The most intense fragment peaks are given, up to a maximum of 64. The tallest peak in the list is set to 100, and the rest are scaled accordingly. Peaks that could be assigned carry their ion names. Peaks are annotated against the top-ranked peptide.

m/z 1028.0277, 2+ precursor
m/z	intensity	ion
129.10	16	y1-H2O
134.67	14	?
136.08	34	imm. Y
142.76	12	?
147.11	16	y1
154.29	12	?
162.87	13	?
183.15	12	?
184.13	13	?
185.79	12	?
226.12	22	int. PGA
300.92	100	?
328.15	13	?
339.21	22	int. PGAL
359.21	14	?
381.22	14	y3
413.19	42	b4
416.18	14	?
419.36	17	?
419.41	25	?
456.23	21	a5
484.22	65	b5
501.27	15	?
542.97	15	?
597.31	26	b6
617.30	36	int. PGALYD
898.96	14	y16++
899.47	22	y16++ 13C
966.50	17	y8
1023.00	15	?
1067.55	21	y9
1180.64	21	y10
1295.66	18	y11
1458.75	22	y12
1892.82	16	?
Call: [Gln->pyro-Glu]-QFPGALYDLTTLQQDAYK (0.99)
Modified residues: cyclisation to pyroglutamate on the N-terminus
Formula: C95H139N21O30
Calculated monoisotopic mass: 2053.9997 Da
Precursor error: +20.0 ppm
From protein: DNA topoisomerase 3 (topB, A0A2X0QJF9)
Species: Brochothrix thermosphacta
Measured neutral mass: 2054.041 Da
Stretches of unproven order: Q1-F2, P3-G4, T11-D15, A16-Y17

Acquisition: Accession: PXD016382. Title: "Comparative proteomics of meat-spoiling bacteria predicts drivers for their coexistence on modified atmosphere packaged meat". Sample details: material: bacterial cells; medium: meat simulation medium; time: exponential growth phase. Proteolysis was carried out with trypsin. Acquisition details: instrument Q Exactive HF-X, fragmentation HCD.